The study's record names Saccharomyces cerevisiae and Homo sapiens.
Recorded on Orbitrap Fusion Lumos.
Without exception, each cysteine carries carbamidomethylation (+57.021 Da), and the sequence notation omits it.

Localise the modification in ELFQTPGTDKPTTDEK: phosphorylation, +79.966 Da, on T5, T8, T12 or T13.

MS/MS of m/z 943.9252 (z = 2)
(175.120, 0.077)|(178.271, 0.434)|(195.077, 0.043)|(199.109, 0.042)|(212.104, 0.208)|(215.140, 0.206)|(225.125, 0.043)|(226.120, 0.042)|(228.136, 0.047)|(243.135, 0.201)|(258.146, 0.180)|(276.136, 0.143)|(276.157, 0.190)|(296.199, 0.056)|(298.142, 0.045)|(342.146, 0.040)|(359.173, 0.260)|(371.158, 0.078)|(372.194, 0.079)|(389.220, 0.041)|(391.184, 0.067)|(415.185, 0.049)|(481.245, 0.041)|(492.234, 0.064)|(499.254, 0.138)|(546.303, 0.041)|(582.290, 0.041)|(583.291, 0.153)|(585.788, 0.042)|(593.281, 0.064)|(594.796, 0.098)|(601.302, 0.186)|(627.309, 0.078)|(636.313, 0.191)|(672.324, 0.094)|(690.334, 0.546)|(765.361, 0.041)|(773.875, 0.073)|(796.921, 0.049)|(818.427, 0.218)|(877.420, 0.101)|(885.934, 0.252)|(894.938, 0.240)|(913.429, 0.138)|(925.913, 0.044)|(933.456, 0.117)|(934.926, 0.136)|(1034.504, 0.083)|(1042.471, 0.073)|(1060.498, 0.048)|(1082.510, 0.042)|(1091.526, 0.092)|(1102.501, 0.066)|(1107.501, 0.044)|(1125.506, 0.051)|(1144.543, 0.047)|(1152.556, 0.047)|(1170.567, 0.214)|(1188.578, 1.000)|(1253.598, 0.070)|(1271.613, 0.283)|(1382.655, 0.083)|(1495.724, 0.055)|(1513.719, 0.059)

Assigned site T5: ELFQT[+79.9663]PGTDKPTTDEK. For y(11)++ at 594.796, y(10) at 1091.526 and y(11) at 1188.578, T5 gives a match and placement on T8 gives none. With the modification on T5 there is a fit to y(6) at 690.334, y(7) at 818.427 and y(11) at 1188.578; with it on T12 there is not. Take y(6) at 690.334, y(7) at 818.427 and y(11) at 1188.578: this evidence fits T5 and not T13.

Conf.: secure, 99%
What each peak is: 1188.578 -> y(11), 690.334 -> y(6), 1271.613 -> y(12)-H3PO4, 894.938 -> prec-H3PO4++, 818.427 -> y(7), 1170.567 -> y(11)-H2O, 215.140 -> a(2), 243.135 -> b(2), 636.313 -> y(12)-H3PO4++, 276.157 -> y(2), 601.302 -> b(5)-H3PO4, 258.146 -> y(2)-H2O, 276.136 -> internal-FQ, 499.254 -> internal-PGTDK, 934.926 -> prec-H2O++, 933.456 -> y(8), 594.796 -> y(11)++, 672.324 -> y(6)-H2O, 1091.526 -> y(10), 1034.504 -> y(9), 372.194 -> b(3)-H2O, 371.158 -> internal-PGTD, 773.875 -> y(14)-H3PO4++, 391.184 -> y(3), 492.234 -> y(4), 593.281 -> y(5), 1513.719 -> b(14)-H3PO4, 415.185 -> internal-PTTD, 225.125 -> b(2)-H2O, 199.109 -> internal-PT, 585.788 -> y(11)-H2O++, 389.220 -> internal-LFQ